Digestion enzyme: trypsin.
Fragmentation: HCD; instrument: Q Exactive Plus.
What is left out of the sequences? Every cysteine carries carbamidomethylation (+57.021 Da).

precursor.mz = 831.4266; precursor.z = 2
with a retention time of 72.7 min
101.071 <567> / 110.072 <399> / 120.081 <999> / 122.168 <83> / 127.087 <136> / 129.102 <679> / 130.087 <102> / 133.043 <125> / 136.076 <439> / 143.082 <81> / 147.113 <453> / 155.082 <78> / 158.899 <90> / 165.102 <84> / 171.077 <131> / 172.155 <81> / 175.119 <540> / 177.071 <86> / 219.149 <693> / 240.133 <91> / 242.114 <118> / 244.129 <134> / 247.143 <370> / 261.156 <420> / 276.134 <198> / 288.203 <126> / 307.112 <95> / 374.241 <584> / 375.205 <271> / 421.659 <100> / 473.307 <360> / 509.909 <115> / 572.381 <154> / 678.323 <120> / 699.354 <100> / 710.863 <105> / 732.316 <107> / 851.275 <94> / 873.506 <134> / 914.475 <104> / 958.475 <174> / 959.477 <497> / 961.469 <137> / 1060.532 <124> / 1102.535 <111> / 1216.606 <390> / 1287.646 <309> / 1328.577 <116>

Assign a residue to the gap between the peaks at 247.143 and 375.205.
Gap: 128.062 | Match: glutamine (Q) | Residue mass: 128.059

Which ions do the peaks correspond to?
immonium Q (101.071) | immonium F (120.081) | y1-H2O (129.102) | y1-NH3 (130.087) | y1 (147.113) | a2 (219.149) | y2-NH3 (244.129) | b2 (247.143) | y2 (261.156) | internal FQ (276.134) | y3 (374.241) | b3 (375.205) | y4 (473.307) | y5 (572.381) | y13-H2O^2 (699.354) | y8 (873.506) | y11 (1216.606) | y12 (1287.646)

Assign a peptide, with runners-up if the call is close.
VFQANNDATEVVLNK (prob. 99%)